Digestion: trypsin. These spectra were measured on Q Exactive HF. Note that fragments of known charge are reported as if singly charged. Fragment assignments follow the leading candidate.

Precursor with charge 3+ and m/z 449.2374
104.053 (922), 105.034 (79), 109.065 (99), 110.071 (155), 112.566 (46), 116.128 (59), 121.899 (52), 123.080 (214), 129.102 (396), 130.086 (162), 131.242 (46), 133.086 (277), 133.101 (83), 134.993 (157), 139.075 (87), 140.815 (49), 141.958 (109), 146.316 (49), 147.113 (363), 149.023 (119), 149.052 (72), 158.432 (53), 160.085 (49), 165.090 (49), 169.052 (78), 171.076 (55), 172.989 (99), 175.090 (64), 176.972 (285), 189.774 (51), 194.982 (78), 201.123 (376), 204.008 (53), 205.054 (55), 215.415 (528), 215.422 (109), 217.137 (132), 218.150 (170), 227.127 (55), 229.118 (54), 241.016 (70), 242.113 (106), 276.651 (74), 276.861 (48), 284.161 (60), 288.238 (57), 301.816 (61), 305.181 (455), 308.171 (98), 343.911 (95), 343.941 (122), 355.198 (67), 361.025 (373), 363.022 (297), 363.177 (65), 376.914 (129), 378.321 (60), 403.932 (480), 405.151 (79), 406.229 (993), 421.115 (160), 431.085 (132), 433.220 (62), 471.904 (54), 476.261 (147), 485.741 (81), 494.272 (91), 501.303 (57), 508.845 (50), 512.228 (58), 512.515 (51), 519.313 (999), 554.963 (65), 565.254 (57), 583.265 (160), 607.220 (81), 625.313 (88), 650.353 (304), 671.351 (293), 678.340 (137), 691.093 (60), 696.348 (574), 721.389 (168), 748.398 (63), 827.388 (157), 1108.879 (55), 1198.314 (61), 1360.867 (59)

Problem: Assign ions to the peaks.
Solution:
519.313 y5
406.229 y4
104.053 imm(M)
696.348 b7
305.181 y3
129.102 y1-H2O
201.123 y2-NH3
147.113 y1
650.353 y6
218.150 y2
721.389 y7
130.086 y1-NH3
827.388 b8
110.071 imm(H)
678.340 b7-H2O
308.171 b3
494.272 b5
625.313 b6
501.303 y5-H2O

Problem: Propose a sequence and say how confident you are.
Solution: IGHSVMAMITSAK
Confidence: firm, 99%

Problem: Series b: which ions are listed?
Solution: b3, b5, b6, b7 and b8.

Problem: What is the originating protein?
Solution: Sll1130 protein (sll1130, P73488), residues 41 to 53.

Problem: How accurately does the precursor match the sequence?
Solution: Referenced to the computed m/z of 449.2371, the error is +0.7 ppm.

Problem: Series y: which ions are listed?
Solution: y1, y2, y3, y4, y5, y6 and y7.